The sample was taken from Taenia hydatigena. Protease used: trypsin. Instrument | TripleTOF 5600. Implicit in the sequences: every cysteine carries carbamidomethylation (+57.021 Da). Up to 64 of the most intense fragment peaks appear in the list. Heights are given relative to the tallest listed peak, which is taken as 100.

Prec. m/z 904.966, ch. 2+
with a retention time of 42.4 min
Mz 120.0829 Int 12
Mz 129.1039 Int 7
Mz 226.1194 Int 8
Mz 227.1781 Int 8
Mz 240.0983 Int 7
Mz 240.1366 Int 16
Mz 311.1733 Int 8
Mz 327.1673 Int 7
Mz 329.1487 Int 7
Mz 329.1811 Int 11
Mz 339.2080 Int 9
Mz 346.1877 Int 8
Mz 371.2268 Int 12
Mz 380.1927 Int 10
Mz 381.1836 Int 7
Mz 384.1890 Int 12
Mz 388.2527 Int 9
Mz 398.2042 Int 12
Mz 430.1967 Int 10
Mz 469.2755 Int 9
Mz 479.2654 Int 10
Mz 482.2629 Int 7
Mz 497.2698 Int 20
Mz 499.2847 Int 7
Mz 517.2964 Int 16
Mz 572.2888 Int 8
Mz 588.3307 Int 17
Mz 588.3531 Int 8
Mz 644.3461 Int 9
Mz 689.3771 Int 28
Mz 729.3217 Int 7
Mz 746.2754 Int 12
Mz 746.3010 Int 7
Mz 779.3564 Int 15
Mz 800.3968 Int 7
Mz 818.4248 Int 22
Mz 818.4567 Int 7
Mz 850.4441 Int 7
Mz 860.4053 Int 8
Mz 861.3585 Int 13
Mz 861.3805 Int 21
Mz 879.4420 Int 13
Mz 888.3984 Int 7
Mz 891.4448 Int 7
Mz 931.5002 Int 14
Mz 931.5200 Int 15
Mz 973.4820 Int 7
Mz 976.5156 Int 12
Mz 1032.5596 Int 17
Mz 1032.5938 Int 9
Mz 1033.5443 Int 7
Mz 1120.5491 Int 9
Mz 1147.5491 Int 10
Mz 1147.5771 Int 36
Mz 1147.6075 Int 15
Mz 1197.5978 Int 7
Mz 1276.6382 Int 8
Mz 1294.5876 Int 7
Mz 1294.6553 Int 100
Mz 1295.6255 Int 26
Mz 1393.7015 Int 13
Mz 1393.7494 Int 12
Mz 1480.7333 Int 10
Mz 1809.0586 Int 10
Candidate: SALGSVFDTLETAEQLK [99%]
Elemental formula: C79H129N19O29; Calculated mass: 1807.9204 Da; Bond coverage: 11 of 16; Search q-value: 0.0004; Observed mass: 1807.917 Da; Stretches of unproven order: S1-G4, Q15-K17
Fragment ions: 388.2527 y3, 517.2964 y4, 588.3307 y5, 689.3771 y6, 818.4248 y7, 931.5002 y8, 1032.5596 y9, 1147.5771 y10, 1294.6553 y11, 1393.7015 y12, 1480.7333 y13, 329.1811 b4, 1120.5491 b11, 371.2268 y3-NH3, 499.2847 y4-H2O, 800.3968 y7-H2O, 1276.6382 y11-H2O, 311.1733 b4-H2O, 398.2042 b5-H2O, 497.2698 b6-H2O, 644.3461 b7-H2O, 860.4053 b9-H2O, 973.4820 b10-H2O, 120.0829 imm F